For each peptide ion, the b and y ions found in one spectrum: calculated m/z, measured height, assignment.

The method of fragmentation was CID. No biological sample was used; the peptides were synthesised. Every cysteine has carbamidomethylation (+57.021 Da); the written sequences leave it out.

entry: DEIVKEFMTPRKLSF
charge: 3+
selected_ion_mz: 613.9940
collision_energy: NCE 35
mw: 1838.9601
peak_list:
  245.077: 25  # b2
  253.118: 6  # y2
  293.166: 1  # b5²⁺
  325.703: 1  # y5²⁺
  358.161: 17  # b3
  366.202: 1  # y3
  374.229: 5  # y6²⁺
  424.753: 6  # y7²⁺
  431.221: 3  # b7²⁺
  457.229: 7  # b4
  490.273: 5  # y8²⁺
  494.297: 3  # y4
  547.265: 7  # b9²⁺
  563.807: 18  # y9²⁺
  585.324: 18  # b5
  628.329: 25  # y10²⁺
  650.398: 5  # y5
  673.842: 5  # b11²⁺
  692.376: 88  # y11²⁺
  714.367: 11  # b6
  737.890: 8  # b12²⁺
  741.911: 100  # y12²⁺
  747.451: 23  # y6
  794.432: 13  # b13²⁺
  798.453: 48  # y13²⁺
  837.948: 14  # b14²⁺
  848.499: 15  # y7
  861.435: 6  # b7
  979.539: 4  # y8
  992.476: 4  # b8
  1093.523: 1  # b9
  1126.608: 4  # y9
  1190.576: 1  # b10
  1255.650: 3  # y10
  1346.677: 1  # b11
  1383.745: 1  # y11
  1587.856: 1  # b13

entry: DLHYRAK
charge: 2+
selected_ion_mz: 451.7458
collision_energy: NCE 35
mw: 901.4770
peak_list:
  147.113: 1  # y1
  218.150: 2  # y2
  229.118: 3  # b2
  265.124: 1  # b4²⁺
  269.161: 1  # y4²⁺
  337.690: 100  # y5²⁺
  343.174: 2  # b5²⁺
  366.177: 19  # b3
  374.251: 15  # y3
  378.693: 7  # b6²⁺
  394.232: 73  # y6²⁺
  529.241: 3  # b4
  537.314: 37  # y4
  674.373: 18  # y5
  685.342: 4  # b5
  756.379: 5  # b6
  787.457: 1  # y6

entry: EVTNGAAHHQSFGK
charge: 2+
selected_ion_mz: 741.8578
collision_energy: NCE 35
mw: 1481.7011
peak_list:
  229.118: 3  # b2
  351.203: 20  # y3
  438.235: 26  # y4
  444.209: 1  # b4
  456.228: 1  # y8²⁺
  491.746: 3  # y9²⁺
  501.230: 4  # b5
  523.244: 3  # b10²⁺
  566.293: 32  # y5
  566.760: 32  # b11²⁺
  572.267: 2  # b6
  627.802: 100  # y12²⁺
  640.294: 8  # b12²⁺
  643.305: 4  # b7
  668.805: 45  # b13²⁺
  703.352: 58  # y6
  780.363: 35  # b8
  840.411: 57  # y7
  911.448: 66  # y8
  917.422: 36  # b9
  982.485: 24  # y9
  1039.507: 25  # y10
  1045.481: 27  # b10
  1132.513: 10  # b11
  1279.581: 10  # b12
  1336.603: 6  # b13

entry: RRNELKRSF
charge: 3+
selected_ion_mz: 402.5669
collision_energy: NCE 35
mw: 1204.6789
peak_list:
  157.108: 15  # b2²⁺
  166.086: 33  # y1
  205.113: 2  # y3²⁺
  214.130: 39  # b3²⁺
  253.118: 12  # y2
  278.651: 100  # b4²⁺
  313.210: 31  # b2
  335.193: 20  # b5²⁺
  399.241: 3  # b6²⁺
  409.219: 11  # y3
  427.252: 5  # b3
  477.291: 11  # b7²⁺
  520.807: 51  # b8²⁺
  525.296: 11  # y8²⁺
  537.314: 36  # y4
  556.295: 5  # b4
  650.398: 62  # y5
  779.441: 4  # y6
  893.484: 3  # y7

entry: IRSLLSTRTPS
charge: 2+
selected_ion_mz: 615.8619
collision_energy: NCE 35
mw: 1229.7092
peak_list:
  203.103: 15  # y2
  270.192: 17  # b2
  281.153: 1  # y5²⁺
  292.200: 2  # b5²⁺
  304.150: 6  # y3
  357.224: 14  # b3
  381.211: 1  # y7²⁺
  386.240: 1  # b7²⁺
  460.251: 6  # y4
  464.290: 100  # b8²⁺
  470.309: 10  # b4
  481.269: 3  # y9²⁺
  514.814: 46  # b9²⁺
  559.320: 17  # y10²⁺
  561.299: 12  # y5
  563.341: 37  # b10²⁺
  583.393: 23  # b5
  648.331: 38  # y6
  670.425: 9  # b6
  761.415: 26  # y7
  771.472: 11  # b7
  874.499: 22  # y8
  927.573: 5  # b8
  961.531: 84  # y9
  1028.621: 1  # b9
  1117.632: 1  # y10
  1125.674: 1  # b10

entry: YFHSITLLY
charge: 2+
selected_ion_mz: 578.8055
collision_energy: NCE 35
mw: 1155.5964
peak_list:
  182.081: 23  # y1
  268.119: 1  # b4²⁺
  295.165: 20  # y2
  311.139: 1  # b2
  375.184: 1  # b6²⁺
  408.249: 3  # y3
  423.740: 1  # y7²⁺
  431.727: 7  # b7²⁺
  448.198: 3  # b3
  488.269: 90  # b8²⁺
  509.297: 4  # y4
  535.230: 1  # b4
  622.381: 1  # y5
  648.314: 6  # b5
  709.413: 1  # y6
  749.362: 8  # b6
  846.472: 2  # y7
  862.446: 35  # b7
  975.530: 100  # b8
  993.540: 1  # y8

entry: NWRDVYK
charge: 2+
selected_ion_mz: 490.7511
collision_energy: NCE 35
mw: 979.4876
peak_list:
  147.113: 12  # y1
  286.632: 1  # b4²⁺
  301.130: 2  # b2
  310.176: 23  # y2
  336.167: 2  # b5²⁺
  340.690: 1  # y5²⁺
  409.245: 69  # y3
  417.698: 6  # b6²⁺
  433.730: 19  # y6²⁺
  457.231: 10  # b3
  524.271: 5  # y4
  572.258: 95  # b4
  671.326: 55  # b5
  680.373: 15  # y5
  834.389: 100  # b6
  866.452: 2  # y6

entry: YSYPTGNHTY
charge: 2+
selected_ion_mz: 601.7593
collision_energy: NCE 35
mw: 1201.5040
peak_list:
  182.081: 1  # y1
  251.103: 8  # b2
  283.129: 2  # y2
  346.654: 1  # y6²⁺
  395.180: 6  # y7²⁺
  414.166: 5  # b3
  420.188: 2  # y3
  460.698: 1  # b8²⁺
  476.712: 57  # y8²⁺
  511.219: 9  # b4
  511.222: 9  # b9²⁺
  520.228: 4  # y9²⁺
  534.231: 2  # y4
  591.252: 5  # y5
  612.266: 1  # b5
  669.288: 1  # b6
  692.300: 5  # y6
  783.331: 1  # b7
  789.353: 100  # y7
  920.390: 1  # b8
  952.416: 18  # y8
  1021.437: 1  # b9
  1039.448: 3  # y9

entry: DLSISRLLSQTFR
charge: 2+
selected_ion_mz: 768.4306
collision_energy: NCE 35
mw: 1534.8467
peak_list:
  229.118: 1  # b2
  316.150: 1  # b3
  322.187: 1  # y2
  376.208: 1  # y6²⁺
  393.229: 1  # b7²⁺
  423.235: 1  # y3
  429.234: 1  # b4
  449.771: 1  # b8²⁺
  510.801: 1  # y8²⁺
  516.266: 1  # b5
  551.294: 1  # y4
  554.317: 1  # y9²⁺
  557.317: 1  # b10²⁺
  607.841: 1  # b11²⁺
  610.859: 1  # y10²⁺
  638.326: 6  # y5
  654.375: 3  # y11²⁺
  672.367: 2  # b6
  681.375: 1  # b12²⁺
  710.917: 100  # y12²⁺
  751.410: 6  # y6
  785.452: 1  # b7
  864.494: 7  # y7
  898.536: 6  # b8
  985.568: 2  # b9
  1020.595: 1  # y8
  1107.627: 1  # y9
  1113.626: 3  # b10
  1214.674: 2  # b11
  1220.711: 1  # y10
  1307.743: 1  # y11
  1361.742: 3  # b12

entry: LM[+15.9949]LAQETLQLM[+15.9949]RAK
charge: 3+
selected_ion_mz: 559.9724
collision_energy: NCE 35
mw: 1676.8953
peak_list:
  218.150: 1  # y2
  261.127: 7  # b2
  261.147: 7  # y4²⁺
  317.689: 1  # y5²⁺
  374.211: 4  # b3
  374.251: 4  # y3
  381.718: 1  # y6²⁺
  438.260: 1  # y7²⁺
  445.248: 3  # b4
  488.784: 2  # y8²⁺
  553.305: 5  # y9²⁺
  573.307: 1  # b5
  617.335: 6  # y10²⁺
  634.370: 1  # y5
  652.853: 26  # y11²⁺
  702.349: 2  # b6
  709.395: 100  # y12²⁺
  730.884: 1  # b12²⁺
  762.429: 1  # y6
  766.402: 1  # b13²⁺
  782.913: 15  # y13²⁺
  803.397: 1  # b7
  875.513: 1  # y7
  916.481: 1  # b8
  976.561: 1  # y8
  1044.539: 1  # b9
  1105.603: 1  # y9
  1157.623: 1  # b10

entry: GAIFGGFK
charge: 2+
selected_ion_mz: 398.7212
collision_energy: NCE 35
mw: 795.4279
peak_list:
  129.066: 8  # b2
  147.113: 1  # y1
  242.150: 22  # b3
  278.150: 1  # y5²⁺
  294.181: 1  # y2
  334.692: 100  # y6²⁺
  351.203: 4  # y3
  370.211: 2  # y7²⁺
  389.218: 16  # b4
  408.224: 28  # y4
  446.240: 3  # b5
  503.261: 1  # b6
  555.293: 88  # y5
  650.330: 2  # b7
  668.377: 57  # y6